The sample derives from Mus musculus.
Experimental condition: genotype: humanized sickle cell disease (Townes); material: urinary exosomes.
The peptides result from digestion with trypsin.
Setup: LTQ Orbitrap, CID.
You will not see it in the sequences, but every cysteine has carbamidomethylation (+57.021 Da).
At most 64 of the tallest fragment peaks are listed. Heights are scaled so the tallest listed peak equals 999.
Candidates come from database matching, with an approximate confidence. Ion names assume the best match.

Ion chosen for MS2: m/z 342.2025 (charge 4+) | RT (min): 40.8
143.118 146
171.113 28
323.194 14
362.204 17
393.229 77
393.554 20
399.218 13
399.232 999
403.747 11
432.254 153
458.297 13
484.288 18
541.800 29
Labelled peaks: y3 +NTK at 362.20, y8^2+ at 484.29, y8^3+ at 323.19, y9^2+ +D at 541.80, y10^3+ +L at 399.23, y11^3+ +V at 432.25, b2 +AV at 171.11, a2 at 143.12
Top hit: AVLDKLHNLNTK
How sure: high, 90%
Runners-up: -
Modified residues: none
Precursor mass error: +2.4 ppm
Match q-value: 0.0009
Observed mass: 1364.781 Da
Residues the ladder does not order: K5-L9, N10-K12